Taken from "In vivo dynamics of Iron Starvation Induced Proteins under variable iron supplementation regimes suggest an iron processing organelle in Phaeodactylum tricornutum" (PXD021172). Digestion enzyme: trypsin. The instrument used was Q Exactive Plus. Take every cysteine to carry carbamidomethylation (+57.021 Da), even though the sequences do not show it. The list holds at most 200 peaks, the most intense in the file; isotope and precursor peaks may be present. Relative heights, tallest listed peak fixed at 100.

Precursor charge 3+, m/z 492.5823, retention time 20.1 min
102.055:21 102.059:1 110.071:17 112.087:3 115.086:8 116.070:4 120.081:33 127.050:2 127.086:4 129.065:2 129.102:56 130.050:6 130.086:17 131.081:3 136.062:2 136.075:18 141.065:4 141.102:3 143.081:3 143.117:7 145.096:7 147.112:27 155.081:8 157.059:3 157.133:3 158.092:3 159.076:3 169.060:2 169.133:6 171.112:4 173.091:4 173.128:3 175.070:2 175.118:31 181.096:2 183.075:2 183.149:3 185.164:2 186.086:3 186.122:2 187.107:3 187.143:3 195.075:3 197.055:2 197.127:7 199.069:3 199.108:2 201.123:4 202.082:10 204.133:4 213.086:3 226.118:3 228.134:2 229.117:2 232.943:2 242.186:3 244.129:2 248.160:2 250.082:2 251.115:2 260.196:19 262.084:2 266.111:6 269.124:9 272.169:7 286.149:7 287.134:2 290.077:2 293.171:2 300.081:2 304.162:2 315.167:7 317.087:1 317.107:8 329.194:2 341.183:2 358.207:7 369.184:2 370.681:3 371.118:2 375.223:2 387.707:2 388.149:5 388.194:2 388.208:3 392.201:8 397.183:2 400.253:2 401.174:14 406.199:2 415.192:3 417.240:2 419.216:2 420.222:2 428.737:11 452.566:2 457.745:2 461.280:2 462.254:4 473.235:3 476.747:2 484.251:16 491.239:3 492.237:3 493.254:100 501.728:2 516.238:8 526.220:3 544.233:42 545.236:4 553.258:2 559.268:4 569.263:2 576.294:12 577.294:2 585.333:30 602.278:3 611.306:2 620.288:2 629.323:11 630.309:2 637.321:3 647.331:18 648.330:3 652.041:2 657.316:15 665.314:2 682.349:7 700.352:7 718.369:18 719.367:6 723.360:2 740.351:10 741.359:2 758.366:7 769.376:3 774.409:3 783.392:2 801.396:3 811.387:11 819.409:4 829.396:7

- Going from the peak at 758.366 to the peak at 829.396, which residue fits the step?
  Observed 71.030, residue mass 71.037, matched to alanine (A).

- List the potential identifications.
  EREELTAANSDLK, probability 99%

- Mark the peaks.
  a1 102.055, imm R-17 112.087, y1-18 129.102, y1-17 130.086, y1 147.112, int TAA-18 226.118, y2-18 242.186, int TAA 244.129, y2 260.196, b2-17 269.124, b2 286.149, y6-18^2 315.167, int NSD 317.107, b6-18^2 370.681, y3 375.223, b3-18 397.183, b7-18^2 406.199, b3 415.192, y9-18^2 457.745, y4 462.254, a4 516.238, b4-18 526.220, b4 544.233, b4 isotope 545.236, y5-17 559.268, y5 576.294, y5 isotope 577.294, y6-18 629.323, y6-17 630.309, y6 647.331, y6 isotope 648.330, b5 657.316, b12^2 665.314, y7-18 700.352, y7 718.369, y7 isotope 719.367, b6-18 740.351, b6-18 isotope 741.359, b6 758.366, b7-18 811.387, y8 819.409, b7 829.396

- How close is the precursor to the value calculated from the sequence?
  The m/z should be 492.5827 in theory, so the error is -0.9 ppm.

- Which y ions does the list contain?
  y1, y2, y3, y4, y5, y6, y7 and y8.